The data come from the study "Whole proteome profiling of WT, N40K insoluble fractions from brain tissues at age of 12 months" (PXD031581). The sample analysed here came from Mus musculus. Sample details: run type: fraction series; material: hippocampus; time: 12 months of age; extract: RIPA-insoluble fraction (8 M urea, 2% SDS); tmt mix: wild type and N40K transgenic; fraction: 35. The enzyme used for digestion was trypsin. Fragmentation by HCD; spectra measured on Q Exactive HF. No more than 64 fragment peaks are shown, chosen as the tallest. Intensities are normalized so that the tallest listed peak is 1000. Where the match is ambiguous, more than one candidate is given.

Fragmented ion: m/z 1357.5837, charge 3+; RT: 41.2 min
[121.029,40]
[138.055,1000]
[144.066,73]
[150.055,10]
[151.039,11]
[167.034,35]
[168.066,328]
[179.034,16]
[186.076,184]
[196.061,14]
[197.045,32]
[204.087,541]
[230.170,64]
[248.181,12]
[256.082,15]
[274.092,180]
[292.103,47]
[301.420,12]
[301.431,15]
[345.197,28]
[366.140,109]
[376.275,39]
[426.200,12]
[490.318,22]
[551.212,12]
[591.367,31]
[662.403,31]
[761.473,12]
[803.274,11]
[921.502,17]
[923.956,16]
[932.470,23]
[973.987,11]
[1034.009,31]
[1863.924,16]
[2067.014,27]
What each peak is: 138.055 [HexNAc fragment oxonium], 144.066 [HexNAc fragment oxonium], 168.066 [HexNAc-2H2O oxonium], 186.076 [HexNAc-H2O oxonium], 204.087 [HexNAc oxonium], 230.170 [cleaved tag], 274.092 [NeuAc-H2O oxonium], 292.103 [NeuAc oxonium], 345.197 [b1], 366.140 [HexHexNAc oxonium], 376.275 [y1], 490.318 [y2], 591.367 [y3], 662.403 [y4], 761.473 [y5], 921.502 [y6], 932.470 [Y0²⁺], 1034.009 [Y1²⁺], 1863.924 [Y0], 2067.014 [Y1]
Ranking:
1. [+229.1629]-DYGN[+2204.7724]YTC[+57.0215]VATNK[+229.1629] selected as M+2, probable
Modifications: a TMT 6/10/11-plex tag on the N-terminus, an N-glycan of composition HexNAc4Hex5NeuAc2 on N4, carbamidomethylation on C7 and a TMT 6/10/11-plex tag on K12
Chemical formula: C159[13C]8H264N24[15N]2O87S
Explained intensity: 91%
Protein: Opioid binding protein/cell adhesion molecule-like (Opcml, G5E8G3)
Protein positions: 290-301
Species: Mus musculus
Precursor neutral mass: 4069.729 Da (M+2 peak)